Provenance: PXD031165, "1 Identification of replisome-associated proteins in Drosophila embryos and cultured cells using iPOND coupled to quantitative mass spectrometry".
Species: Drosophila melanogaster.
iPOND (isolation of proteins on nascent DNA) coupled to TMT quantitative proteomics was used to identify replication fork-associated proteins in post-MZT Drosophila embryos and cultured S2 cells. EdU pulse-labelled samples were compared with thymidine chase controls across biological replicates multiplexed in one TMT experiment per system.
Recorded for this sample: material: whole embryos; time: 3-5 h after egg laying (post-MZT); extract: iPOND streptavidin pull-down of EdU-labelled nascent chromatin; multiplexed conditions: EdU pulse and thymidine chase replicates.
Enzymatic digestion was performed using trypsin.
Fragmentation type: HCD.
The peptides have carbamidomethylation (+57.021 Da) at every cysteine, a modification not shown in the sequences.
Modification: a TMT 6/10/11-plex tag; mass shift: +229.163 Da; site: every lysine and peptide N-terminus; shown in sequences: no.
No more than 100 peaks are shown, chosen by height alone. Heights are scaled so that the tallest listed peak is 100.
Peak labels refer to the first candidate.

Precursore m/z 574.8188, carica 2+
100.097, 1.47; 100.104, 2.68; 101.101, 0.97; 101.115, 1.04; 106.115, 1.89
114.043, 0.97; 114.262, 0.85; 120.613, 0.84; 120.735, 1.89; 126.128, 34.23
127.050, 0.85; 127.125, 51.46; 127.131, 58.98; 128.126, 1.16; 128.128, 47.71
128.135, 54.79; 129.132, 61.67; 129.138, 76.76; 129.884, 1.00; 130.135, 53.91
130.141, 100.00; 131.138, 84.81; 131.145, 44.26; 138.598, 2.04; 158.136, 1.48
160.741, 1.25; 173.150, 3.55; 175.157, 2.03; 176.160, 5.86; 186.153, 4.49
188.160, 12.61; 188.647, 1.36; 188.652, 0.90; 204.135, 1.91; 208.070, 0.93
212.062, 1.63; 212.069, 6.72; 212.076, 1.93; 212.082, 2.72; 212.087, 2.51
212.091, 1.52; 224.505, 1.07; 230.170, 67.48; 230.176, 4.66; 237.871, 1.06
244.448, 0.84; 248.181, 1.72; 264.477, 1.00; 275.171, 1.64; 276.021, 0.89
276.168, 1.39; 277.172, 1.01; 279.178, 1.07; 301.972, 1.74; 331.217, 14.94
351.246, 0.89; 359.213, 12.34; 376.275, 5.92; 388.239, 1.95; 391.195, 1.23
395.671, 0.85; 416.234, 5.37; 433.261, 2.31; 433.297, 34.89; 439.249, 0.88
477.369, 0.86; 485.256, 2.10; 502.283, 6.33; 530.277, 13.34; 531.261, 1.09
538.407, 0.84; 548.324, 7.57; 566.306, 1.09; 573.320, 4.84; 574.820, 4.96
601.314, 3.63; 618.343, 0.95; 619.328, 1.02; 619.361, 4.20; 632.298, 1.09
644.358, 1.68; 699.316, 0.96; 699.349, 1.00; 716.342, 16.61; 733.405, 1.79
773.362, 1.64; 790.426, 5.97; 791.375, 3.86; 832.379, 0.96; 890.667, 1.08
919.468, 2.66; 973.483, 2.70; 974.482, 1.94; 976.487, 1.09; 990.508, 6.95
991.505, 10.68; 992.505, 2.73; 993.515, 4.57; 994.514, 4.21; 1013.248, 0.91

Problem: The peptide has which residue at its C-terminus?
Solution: K (lysine).

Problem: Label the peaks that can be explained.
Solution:
ion	m/z
reporter	126.128
reporter	127.125
reporter	127.131
reporter	128.126
reporter	128.128
reporter	128.135
reporter	129.132
reporter	129.138
reporter	130.135
reporter	130.141
reporter	131.138
reporter	131.145
whole tag	230.170
a1	331.217
b1	359.213
y1	376.275
a2	388.239
b2	416.234
y2	433.297
a3	502.283
b3	530.277
y3	548.324
p-NH3 2+	566.306
a4	573.320
p 2+	574.820
b4	601.314
y4	619.361
b5-NH3	699.316
b5	716.342
y5	733.405
b6	773.362
y6	790.426

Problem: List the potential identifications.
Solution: EGNADGK, 99%

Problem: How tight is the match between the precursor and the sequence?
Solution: The theoretical value, m/z 574.8192, yields a relative error of -0.7 ppm.